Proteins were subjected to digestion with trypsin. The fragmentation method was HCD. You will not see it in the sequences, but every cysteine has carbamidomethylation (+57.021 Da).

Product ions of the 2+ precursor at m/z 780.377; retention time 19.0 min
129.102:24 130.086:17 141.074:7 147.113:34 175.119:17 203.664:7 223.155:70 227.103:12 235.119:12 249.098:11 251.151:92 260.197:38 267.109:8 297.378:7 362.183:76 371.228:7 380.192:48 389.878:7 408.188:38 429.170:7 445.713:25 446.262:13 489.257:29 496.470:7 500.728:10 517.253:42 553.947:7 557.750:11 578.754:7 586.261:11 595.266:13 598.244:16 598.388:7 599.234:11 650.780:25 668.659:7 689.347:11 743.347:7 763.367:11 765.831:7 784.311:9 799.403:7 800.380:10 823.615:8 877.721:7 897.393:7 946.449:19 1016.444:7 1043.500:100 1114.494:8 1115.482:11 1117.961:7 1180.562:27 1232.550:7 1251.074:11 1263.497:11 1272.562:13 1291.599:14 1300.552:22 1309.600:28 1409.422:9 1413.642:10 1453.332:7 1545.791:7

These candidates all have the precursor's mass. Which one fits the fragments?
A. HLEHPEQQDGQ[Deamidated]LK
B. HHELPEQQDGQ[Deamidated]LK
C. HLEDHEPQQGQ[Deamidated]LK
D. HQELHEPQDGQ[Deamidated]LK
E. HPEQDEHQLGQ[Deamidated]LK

A
In terms of matched b and y ions, the counts are 18 for A, 14 for B, 13 for C, 10 for D and 10 for E.

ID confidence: very strong
Fragment annotation: 129.102 is y1-H2O; 130.086 is y1-NH3; 147.113 is y1; 223.155 is a2; 227.103 is internal PE; 235.119 is internal HP; 249.098 is internal EH-H2O; 251.151 is b2; 260.197 is y2; 267.109 is internal EH; 362.183 is b3-H2O; 371.228 is y3-H2O; 380.192 is b3; 429.170 is internal QQDG; 446.262 is y4; 489.257 is a4; 517.253 is b4; 557.750 is b9^2; 586.261 is b10^2; 598.244 is internal PEQQD; 650.780 is b11^2; 689.347 is y6; 743.347 is b6; 799.403 is y7-H2O; 800.380 is y7-NH3; 946.449 is y8; 1043.500 is y9; 1114.494 is b9; 1180.562 is y10; 1272.562 is a11; 1291.599 is y11-H2O; 1300.552 is b11; 1309.600 is y11; 1413.642 is b12